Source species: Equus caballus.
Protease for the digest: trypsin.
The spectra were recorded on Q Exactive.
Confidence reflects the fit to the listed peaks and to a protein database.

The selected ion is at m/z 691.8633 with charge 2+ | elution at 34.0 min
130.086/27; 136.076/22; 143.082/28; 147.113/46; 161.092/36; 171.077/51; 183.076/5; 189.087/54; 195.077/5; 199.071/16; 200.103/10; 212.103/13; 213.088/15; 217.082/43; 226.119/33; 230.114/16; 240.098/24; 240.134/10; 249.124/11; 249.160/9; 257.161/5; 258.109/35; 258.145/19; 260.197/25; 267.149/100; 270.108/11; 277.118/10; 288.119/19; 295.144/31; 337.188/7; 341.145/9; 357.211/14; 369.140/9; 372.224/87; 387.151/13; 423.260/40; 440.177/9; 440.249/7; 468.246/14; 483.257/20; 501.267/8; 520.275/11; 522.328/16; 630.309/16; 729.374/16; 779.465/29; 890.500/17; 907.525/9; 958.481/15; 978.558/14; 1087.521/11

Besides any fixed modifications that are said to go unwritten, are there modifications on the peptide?
No.

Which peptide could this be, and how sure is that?
STSEAQGSLVYIK (almost certain)

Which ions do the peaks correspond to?
y1 at 147.113 | y2 at 260.197 | y3 at 423.260 | y4 at 522.328 | y7 at 779.465 | y8 at 907.525 | y9 at 978.558 | b2 at 189.087 | y1-NH3 at 130.086 | y8-NH3 at 890.500 | b2-H2O at 171.077 | b3-H2O at 258.109 | b4-H2O at 387.151 | a2 at 161.092 | int. GSL-H2O at 240.134 | int. GSL at 258.145 | int. SEA-H2O at 270.108 | int. SEA at 288.119 | int. GSLV at 357.211 | imm(Y) at 136.076

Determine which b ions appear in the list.
b2.

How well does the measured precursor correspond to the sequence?
The calculated value is m/z 691.8617, and the resulting error is +2.3 ppm.

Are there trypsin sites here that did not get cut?
No site was missed.

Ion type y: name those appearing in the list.
y1, y2, y3, y4, y7, y8 and y9.